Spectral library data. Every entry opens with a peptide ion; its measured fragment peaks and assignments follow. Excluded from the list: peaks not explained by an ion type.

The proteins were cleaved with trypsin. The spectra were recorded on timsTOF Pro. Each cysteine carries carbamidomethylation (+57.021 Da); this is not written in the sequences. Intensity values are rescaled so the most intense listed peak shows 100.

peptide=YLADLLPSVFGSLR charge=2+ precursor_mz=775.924
(249.156, 11%)(a2) (413.238, 14%)(internal LADL) (432.258, 2%)(y4) (445.198, 3%)(b4-H2O) (463.214, 8%)(b4) (548.301, 11%)(a5)
(558.286, 6%)(b5-H2O) (576.297, 23%)(b5) (579.311, 10%)(y5) (661.387, 14%)(a6) (671.373, 3%)(b6-H2O) (678.385, 8%)(y6)
(689.380, 13%)(b6) (767.415, 3%)(precursor-NH3^2) (862.471, 100%)(y8) (975.555, 12%)(y9) (1088.634, 3%)(y10) (1203.667, 7%)(y11)
(1274.696, 3%)(y12)
Confidence: high